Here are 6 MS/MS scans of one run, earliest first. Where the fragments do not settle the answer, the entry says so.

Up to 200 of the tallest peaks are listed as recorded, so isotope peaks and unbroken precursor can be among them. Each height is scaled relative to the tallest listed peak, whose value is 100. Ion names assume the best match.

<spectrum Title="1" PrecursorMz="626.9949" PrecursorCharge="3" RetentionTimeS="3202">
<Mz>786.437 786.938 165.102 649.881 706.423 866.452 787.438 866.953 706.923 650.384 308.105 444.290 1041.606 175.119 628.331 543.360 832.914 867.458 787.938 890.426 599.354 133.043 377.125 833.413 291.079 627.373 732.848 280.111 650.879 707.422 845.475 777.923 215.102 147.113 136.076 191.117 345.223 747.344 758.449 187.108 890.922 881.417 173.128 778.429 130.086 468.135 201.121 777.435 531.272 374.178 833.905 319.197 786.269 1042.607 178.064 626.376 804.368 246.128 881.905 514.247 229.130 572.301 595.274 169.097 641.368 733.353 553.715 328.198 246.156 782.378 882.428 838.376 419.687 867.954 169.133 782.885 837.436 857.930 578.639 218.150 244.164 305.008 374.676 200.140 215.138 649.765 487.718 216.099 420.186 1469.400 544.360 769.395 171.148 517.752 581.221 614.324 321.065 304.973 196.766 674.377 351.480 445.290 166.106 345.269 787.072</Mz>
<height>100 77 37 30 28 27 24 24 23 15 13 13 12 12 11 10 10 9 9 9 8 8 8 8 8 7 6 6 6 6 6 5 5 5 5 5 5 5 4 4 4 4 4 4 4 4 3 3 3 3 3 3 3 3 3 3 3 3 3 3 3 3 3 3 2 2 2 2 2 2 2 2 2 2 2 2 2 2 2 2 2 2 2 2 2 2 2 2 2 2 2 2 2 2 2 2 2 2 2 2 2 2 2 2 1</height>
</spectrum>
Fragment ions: none
Match: no peptide assigned
Neutral mass: 1877.963 Da

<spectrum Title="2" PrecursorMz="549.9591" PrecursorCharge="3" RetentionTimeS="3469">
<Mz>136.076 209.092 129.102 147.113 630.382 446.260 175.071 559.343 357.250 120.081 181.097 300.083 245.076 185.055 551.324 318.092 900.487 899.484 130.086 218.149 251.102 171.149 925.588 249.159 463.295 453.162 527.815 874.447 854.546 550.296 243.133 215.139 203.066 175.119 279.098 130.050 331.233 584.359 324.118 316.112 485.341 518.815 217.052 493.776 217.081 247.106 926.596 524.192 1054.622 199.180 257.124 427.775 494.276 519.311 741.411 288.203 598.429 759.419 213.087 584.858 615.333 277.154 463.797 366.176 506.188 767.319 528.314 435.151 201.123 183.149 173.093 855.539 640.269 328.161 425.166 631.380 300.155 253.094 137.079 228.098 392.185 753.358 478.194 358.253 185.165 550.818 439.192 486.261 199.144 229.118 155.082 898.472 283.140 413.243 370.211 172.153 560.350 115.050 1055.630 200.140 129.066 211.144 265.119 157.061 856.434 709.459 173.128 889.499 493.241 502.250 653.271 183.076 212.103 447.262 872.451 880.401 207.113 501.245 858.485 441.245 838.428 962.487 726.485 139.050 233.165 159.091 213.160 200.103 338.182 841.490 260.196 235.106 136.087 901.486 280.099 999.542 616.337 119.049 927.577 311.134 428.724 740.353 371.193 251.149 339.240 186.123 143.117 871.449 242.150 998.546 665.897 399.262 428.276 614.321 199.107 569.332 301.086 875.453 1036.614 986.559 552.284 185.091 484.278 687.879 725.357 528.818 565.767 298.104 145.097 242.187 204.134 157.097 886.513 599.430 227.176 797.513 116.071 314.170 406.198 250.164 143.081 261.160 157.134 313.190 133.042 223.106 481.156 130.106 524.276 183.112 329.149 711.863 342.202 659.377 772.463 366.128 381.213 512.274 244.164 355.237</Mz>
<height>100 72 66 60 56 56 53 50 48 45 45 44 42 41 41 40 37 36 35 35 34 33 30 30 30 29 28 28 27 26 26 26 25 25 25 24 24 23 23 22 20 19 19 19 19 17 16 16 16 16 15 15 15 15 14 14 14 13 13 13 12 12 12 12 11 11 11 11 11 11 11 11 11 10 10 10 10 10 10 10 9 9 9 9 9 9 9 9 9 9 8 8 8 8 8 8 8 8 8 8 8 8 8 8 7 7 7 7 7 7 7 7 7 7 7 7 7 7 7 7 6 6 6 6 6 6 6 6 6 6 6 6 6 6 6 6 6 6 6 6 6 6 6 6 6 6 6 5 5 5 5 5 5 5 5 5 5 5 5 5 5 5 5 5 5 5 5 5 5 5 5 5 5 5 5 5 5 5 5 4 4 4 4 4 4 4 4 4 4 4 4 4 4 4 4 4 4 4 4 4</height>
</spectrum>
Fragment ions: 147.113 (y(1) +K), 260.196 (y(2) +L), 357.250 (y(3) +P), 598.429 (y(5) +VK(me)), 726.485 (y(6) +Q), 797.513 (y(7) +A), 399.262 (y(7)++), 854.546 (y(8) +G), 427.775 (y(8)++), 925.588 (y(9) +A), 463.295 (y(9)++), 1054.622 (y(10) +E), 527.815 (y(10)++), 584.359 (y(11)++ +L), 665.897 (y(12)++ +Y), 203.066 (b(2) +DS), 318.092 (b(3) +D), 481.156 (b(4) +Y), 129.102 (y(1)-H2O), 130.086 (y(1)-NH3), 242.187 (y(2)-H2O), 339.240 (y(3)-H2O), 709.459 (y(6)-NH3), 355.237 (y(6)-NH3++), 1036.614 (y(10)-H2O), 518.815 (y(10)-H2O++), 185.055 (b(2)-H2O), 300.083 (b(3)-H2O), 175.071 (a(2)), 453.162 (a(4)), 200.103 (internal-AGA), 257.124 (internal-GAQ), 314.170 (internal-LEA), 328.161 (internal-AGAQ), 366.128 (internal-SDY), 371.193 (internal-LEAG), 406.198 (internal-YLE), 136.076 (imm(Y)), 130.106 (y(1)-H2O isotope), 137.079 (imm(Y) isotope), 301.086 (b(3)-H2O isotope), 358.253 (y(3) isotope), 428.276 (y(8)++ isotope), 463.797 (y(9)++ isotope), 528.314 (y(10)++ isotope), 528.818 (y(10)++ 2nd isotope), 584.858 (y(11)++ isotope), 599.430 (y(5) isotope), 926.596 (y(9) isotope), 1055.630 (y(10) isotope)
Match: DSDYLEAGAQVK(me)PLK (prob. 65%)
Neutral mass: 1646.855 Da

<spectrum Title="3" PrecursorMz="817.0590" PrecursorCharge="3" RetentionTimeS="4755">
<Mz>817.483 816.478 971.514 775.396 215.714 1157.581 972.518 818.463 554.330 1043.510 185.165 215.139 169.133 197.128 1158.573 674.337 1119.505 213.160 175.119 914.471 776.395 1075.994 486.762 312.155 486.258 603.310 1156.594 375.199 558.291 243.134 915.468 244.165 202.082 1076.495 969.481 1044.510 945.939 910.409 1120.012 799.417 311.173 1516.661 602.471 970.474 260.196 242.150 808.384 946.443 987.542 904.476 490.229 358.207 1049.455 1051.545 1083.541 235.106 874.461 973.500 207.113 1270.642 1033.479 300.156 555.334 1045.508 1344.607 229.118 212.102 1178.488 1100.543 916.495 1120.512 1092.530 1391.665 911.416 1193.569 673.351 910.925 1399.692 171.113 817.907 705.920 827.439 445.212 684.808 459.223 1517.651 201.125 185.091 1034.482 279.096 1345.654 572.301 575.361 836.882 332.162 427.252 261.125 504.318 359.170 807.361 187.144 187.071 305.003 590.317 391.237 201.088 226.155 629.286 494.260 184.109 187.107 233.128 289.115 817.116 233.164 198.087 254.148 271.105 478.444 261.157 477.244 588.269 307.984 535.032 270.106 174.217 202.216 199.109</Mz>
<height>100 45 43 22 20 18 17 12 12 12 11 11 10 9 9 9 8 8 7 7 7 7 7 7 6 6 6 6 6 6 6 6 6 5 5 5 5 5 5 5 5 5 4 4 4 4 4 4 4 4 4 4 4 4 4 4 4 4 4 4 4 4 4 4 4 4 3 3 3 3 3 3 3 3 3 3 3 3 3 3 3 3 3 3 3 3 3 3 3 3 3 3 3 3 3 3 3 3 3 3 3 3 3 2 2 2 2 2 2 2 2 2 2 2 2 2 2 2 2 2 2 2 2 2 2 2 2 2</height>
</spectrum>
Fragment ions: 175.119 (y(1) +R), 375.199 (y(3) +AE), 490.229 (y(4) +D), 603.310 (y(5) +L), 674.337 (y(6) +A), 775.396 (y(7) +T), 874.461 (y(8) +V), 971.514 (y(9) +P), 486.258 (y(9)++), 1100.543 (y(10) +E), 1157.581 (y(11) +G), 1270.642 (y(12) +I), 1399.692 (y(13) +E), 202.082 (b(2) +SN), 289.115 (b(3) +S), 1049.455 (b(10)), 1178.488 (b(11) +E), 1083.541 (y(10)-NH3), 271.105 (b(3)-H2O), 300.156 (internal-EIG), 332.162 (internal-SPF), 486.762 (y(9)++ isotope), 776.395 (y(7) isotope), 972.518 (y(9) isotope)
Match: SNSESPFSNVEIGEPVTALDAER picked at isotope +1 (prob. 99%)
Monoisotopic mass: 2447.1452 Da; Backbone bonds with an ion: 14 of 22; Neutral mass: 2448.155 Da (M+1 peak)

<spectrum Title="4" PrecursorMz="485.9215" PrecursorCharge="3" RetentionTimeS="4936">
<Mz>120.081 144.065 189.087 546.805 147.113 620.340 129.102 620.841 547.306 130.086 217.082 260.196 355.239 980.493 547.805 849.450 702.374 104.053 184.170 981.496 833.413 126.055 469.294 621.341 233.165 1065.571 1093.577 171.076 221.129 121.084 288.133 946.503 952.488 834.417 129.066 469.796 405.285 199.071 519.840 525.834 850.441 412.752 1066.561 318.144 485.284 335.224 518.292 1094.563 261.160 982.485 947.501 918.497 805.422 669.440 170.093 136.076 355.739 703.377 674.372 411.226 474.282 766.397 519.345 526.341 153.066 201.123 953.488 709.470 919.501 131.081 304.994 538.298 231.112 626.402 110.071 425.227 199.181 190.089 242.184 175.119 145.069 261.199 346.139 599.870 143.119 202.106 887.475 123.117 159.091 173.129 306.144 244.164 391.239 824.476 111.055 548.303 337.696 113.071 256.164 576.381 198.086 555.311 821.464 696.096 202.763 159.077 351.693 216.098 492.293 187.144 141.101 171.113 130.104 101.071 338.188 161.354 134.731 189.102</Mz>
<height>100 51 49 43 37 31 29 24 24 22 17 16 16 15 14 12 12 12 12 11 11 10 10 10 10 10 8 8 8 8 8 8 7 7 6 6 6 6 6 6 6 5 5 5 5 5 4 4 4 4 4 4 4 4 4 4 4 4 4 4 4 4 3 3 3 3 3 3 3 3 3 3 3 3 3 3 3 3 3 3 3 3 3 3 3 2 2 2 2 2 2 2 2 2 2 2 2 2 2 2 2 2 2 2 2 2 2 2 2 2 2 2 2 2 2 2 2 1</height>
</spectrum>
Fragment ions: 147.113 (y(1) +K), 260.196 (y(2) +L), 391.239 (y(3) +M), 766.397 (y(6) +PMF), 518.292 (y(8)++ +VR(me)), 546.805 (y(9)++ +G), 620.340 (y(10)++ +F), 217.082 (b(2) +DT), 129.102 (y(1)-H2O), 130.086 (y(1)-NH3), 242.184 (y(2)-H2O), 199.071 (b(2)-H2O), 346.139 (b(3)-H2O), 189.087 (a(2)), 288.133 (internal-TFG-H2O), 306.144 (internal-TFG), 474.282 (internal-FGVR(me)), 104.053 (imm(M)), 120.081 (imm(F)), 121.084 (imm(F) isotope), 130.104 (y(1)-H2O isotope), 190.089 (a(2) isotope), 261.199 (y(2) isotope), 547.306 (y(9)++ isotope), 547.805 (y(9)++ 2nd isotope), 548.303 (y(9)++ 3rd isotope), 620.841 (y(10)++ isotope), 621.341 (y(10)++ 2nd isotope)
Match: DTFGVR(me)PMFMLK (prob. 85%)
Monoisotopic mass: 1454.7414 Da; Backbone bonds with an ion: 7 of 11; Neutral mass: 1454.743 Da

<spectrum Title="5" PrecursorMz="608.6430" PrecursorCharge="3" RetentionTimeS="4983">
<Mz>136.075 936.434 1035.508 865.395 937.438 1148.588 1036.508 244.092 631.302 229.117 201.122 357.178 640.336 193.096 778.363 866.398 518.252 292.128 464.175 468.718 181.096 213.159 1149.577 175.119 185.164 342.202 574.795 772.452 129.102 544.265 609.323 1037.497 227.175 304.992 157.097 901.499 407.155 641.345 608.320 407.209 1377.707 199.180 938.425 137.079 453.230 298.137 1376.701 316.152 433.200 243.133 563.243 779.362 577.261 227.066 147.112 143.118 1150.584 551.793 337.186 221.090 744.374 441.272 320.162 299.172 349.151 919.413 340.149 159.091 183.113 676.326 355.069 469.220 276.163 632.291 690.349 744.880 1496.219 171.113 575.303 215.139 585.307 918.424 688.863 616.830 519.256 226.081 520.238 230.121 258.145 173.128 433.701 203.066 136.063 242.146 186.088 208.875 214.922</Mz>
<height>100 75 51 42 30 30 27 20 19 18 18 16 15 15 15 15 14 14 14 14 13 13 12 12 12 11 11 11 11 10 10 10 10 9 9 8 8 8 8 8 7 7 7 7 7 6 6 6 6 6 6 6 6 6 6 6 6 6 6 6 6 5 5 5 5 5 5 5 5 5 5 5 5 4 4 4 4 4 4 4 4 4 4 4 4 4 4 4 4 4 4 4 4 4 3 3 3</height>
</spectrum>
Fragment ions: 175.119 (y(1) +R), 276.163 (y(2) +T), 407.209 (y(3) +M), 544.265 (y(4) +H), 631.302 (y(5) +S), 316.152 (y(5)++), 778.363 (y(6) +F), 865.395 (y(7) +S), 433.200 (y(7)++), 936.434 (y(8) +A), 468.718 (y(8)++), 1035.508 (y(9) +V), 518.252 (y(9)++), 1148.588 (y(10) +I), 574.795 (y(10)++), 1376.701 (y(12) +N(deam)I), 688.863 (y(12)++), 157.097 (b(2) +VG), 320.162 (b(3) +Y), 563.243 (b(5) +QN(deam)), 676.326 (b(6) +I), 918.424 (y(8)-H2O), 919.413 (y(8)-NH3), 744.374 (y(13)-NH3++), 129.102 (a(2)), 143.118 (internal-VA-CO), 171.113 (internal-VA), 185.164 (internal-IV-CO), 193.096 (internal-GY-CO), 199.180 (internal-II-CO), 201.122 (internal-N(deam)I-CO), 213.159 (internal-IV), 221.090 (internal-GY), 227.175 (internal-II), 229.117 (internal-N(deam)I), 244.092 (internal-QN(deam)), 258.145 (internal-VAS), 292.128 (internal-YQ), 342.202 (internal-N(deam)II), 349.151 (internal-GYQ), 357.178 (internal-QN(deam)I), 407.155 (internal-YQN(deam)), 441.272 (internal-N(deam)IIV), 464.175 (internal-GYQN(deam)), 520.238 (internal-YQN(deam)I), 136.075 (imm(Y)), 137.079 (imm(Y) isotope), 230.121 (internal-N(deam)I isotope), 433.701 (y(7)++ isotope), 469.220 (y(8)++ isotope), 744.880 (y(13)-NH3++ isotope), 779.362 (y(6) isotope), 866.398 (y(7) isotope), 937.438 (y(8) isotope), 1036.508 (y(9) isotope), 1377.707 (y(12) isotope)
Match: VGYQN(deam)IIVASFSHMTR (prob. 95%)
Monoisotopic mass: 1822.9036 Da; Backbone bonds with an ion: 14 of 15; Neutral mass: 1822.907 Da

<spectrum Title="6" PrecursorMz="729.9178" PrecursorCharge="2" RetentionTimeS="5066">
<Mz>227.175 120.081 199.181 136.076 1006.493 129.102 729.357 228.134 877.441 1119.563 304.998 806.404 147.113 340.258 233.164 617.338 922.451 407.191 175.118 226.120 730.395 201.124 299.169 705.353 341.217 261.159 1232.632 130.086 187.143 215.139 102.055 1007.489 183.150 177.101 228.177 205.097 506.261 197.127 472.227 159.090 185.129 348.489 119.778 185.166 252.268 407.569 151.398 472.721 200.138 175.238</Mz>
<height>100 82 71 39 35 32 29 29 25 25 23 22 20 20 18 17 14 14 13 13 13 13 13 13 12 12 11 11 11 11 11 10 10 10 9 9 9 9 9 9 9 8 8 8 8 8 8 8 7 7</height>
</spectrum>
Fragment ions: 147.113 (y(1) +K), 407.191 (y(3) +ME), 506.261 (y(4) +V), 705.353 (y(6) +AQ), 806.404 (y(7) +T), 1006.493 (y(9) +E(me)G), 1119.563 (y(10) +L), 1232.632 (y(11) +L), 227.175 (b(2) +LL), 340.258 (b(3) +L), 129.102 (y(1)-H2O), 130.086 (y(1)-NH3), 199.181 (a(2)), 200.138 (internal-QV-CO), 228.134 (internal-QV), 299.169 (internal-AQV), 102.055 (imm(E)), 228.177 (b(2) isotope), 1007.489 (y(9) isotope)
Match: LLLLE(me)GTAQVMEK (prob. 25%)
Neutral mass: 1457.821 Da

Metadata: The enzyme used for digestion was trypsin. The measurements used Q Exactive HF-X as the mass spectrometer and HCD for fragmentation.